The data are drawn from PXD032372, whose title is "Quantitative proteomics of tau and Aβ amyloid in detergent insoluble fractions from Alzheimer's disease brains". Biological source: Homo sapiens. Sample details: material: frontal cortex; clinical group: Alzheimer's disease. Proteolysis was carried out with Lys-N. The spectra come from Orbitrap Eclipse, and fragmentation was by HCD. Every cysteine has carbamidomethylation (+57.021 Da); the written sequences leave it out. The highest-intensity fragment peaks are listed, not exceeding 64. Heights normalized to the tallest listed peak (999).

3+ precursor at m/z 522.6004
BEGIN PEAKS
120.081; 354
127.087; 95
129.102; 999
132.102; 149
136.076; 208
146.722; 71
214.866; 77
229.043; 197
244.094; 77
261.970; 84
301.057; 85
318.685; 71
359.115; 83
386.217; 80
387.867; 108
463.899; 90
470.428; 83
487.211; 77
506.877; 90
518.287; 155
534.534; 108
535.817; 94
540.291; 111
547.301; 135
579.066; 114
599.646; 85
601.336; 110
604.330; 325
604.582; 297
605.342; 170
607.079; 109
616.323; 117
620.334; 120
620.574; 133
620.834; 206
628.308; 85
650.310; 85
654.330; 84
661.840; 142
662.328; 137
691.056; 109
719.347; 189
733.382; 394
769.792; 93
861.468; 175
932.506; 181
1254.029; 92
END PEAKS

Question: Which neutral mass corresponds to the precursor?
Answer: The calculation (m/z − 1.00728) × 3 returns 1564.779 Da.

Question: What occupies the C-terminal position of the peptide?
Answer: L/I, that is, leucine or isoleucine.

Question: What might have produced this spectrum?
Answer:
- KDGADFAKWRCVL, probability 0.99

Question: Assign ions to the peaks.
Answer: 120.081 [imm F], 132.102 [y1], 359.115 [DGAD internal], 386.217 [AKW internal], 487.211 [b5], 540.291 [y8^2], 547.301 [y4], 661.840 [y11^2], 719.347 [y12^2], 733.382 [y5], 861.468 [y6], 932.506 [y7]

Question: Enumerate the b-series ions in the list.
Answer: b5.

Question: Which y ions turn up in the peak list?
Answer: y1, y4, y5, y6, y7, y8, y11 and y12.

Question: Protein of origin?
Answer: Fructose-bisphosphate aldolase C (ALDOC, P09972), residues 140 to 152; it is shared, with other genes numbering 1.

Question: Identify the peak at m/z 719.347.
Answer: The identity of the m/z 719.347 peak is y12^2: the last 12 residues (DGADFAKWRCVL), charge 2+.